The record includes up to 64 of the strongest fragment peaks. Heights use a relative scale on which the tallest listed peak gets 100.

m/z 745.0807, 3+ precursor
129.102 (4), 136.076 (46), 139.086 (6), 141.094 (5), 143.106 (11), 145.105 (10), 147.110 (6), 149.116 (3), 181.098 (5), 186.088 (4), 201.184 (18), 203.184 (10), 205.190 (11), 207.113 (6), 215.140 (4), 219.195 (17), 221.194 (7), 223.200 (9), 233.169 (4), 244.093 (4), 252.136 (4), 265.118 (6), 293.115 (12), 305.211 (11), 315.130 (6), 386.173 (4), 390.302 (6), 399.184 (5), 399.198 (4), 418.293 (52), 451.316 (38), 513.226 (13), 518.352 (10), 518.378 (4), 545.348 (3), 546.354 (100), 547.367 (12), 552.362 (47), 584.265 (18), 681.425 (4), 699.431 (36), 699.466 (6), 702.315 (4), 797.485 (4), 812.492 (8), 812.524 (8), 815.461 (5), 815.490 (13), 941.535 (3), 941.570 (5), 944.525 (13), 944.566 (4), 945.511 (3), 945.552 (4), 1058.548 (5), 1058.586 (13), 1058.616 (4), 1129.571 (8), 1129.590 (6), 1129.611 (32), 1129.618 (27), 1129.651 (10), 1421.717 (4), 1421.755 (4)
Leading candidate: (itraq8)-LQPTAENAYELFTK(itraq8)
Estimated probability: 0.99
Next best: none close
Modified residues: an iTRAQ 8-plex tag on the N-terminus and an iTRAQ 8-plex tag on K14
Elemental formula: C88[13C]14H161N23[15N]2O30
Precursor mass error: -2.2 ppm
Matched intensity: 65%
Protein: BCL2 antagonist/killer 1 (BAK1, A0ABI7ZYD8)
Position in protein: 100-113
Species: Felis catus
Stretches of unproven order: P3-A5
Assignments:
- 451.316: y1
- 552.362: y2
- 699.431: y3
- 812.524: y4
- 941.570: y5
- 418.293: b1
- 546.354: b2
- 815.490: b5
- 944.525: b6
- 1058.586: b7
- 1129.618: b8
- 1421.717: b10
- 681.425: y3-18
- 797.485: b5-18
- 390.302: a1
- 518.352: a2
- 186.088: int NA
- 244.093: int EN
- 265.118: int YE-28
- 293.115: int YE
- 315.130: int AEN
- 399.184: int PTAE
- 513.226: int PTAEN
- 584.265: int PTAENA
- 136.076: imm Y
- 305.211: whole tag

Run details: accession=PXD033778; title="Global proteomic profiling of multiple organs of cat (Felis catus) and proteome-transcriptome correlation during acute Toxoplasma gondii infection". Source organism: Felis catus. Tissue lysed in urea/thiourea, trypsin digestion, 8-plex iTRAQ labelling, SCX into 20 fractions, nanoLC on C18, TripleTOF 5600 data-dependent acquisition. Conditions of this sample: time: 7 days post-infection. Enzyme used for proteolysis: trypsin. The peptides were measured on TripleTOF 5600.